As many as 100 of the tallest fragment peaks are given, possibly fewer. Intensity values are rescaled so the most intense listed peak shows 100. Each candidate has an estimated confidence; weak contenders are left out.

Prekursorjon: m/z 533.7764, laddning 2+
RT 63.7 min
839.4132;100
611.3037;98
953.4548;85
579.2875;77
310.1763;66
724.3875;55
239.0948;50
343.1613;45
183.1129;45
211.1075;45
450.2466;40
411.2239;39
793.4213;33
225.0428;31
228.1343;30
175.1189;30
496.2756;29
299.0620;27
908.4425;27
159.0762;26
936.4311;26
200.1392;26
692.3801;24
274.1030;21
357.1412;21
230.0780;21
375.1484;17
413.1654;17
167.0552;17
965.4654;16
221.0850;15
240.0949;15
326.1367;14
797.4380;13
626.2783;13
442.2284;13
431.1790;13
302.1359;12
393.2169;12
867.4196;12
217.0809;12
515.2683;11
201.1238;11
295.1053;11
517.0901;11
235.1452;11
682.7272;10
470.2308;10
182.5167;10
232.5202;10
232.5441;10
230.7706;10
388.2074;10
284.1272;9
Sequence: LNDIDSVYK - 99%
Theoretical neutral mass: 1065.5342 Da
Precursor error: +3.8 ppm
Bond coverage: 6 of 8
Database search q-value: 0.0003
Species: Aquifex aeolicus
Measured neutral mass: 1065.538 Da
Identified fragments: 200.1392: a2; 211.1075: b2-NH3; 228.1343: b2; 230.0780: int. ND; 302.1359: int. DSV; 310.1763: y2; 326.1367: b3-NH3; 343.1613: b3; 431.1790: int. DIDS; 496.2756: y4; 611.3037: y5; 724.3875: y6; 839.4132: y7; 936.4311: y8-NH3; 953.4548: y8
Probable co-eluting peptide: TGDTIEGFAR, charge 2, m/z 533.76; its peaks: 159.0762: b2; 175.1189: y1; 274.1030: b3; 375.1484: b4; 450.2466: y4; 579.2875: y5; 793.4213: y7; 908.4425: y8; 965.4654: y9

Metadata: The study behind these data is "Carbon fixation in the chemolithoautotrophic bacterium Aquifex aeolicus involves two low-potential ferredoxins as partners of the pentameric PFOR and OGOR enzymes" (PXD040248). Source organism: Aquifex aeolicus. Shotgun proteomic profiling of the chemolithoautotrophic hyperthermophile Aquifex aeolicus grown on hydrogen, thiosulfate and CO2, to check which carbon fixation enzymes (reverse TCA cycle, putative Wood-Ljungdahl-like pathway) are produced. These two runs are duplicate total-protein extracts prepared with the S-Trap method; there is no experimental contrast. The sample was digested using trypsin. The instrument was Q Exactive, and the fragmentation method was HCD.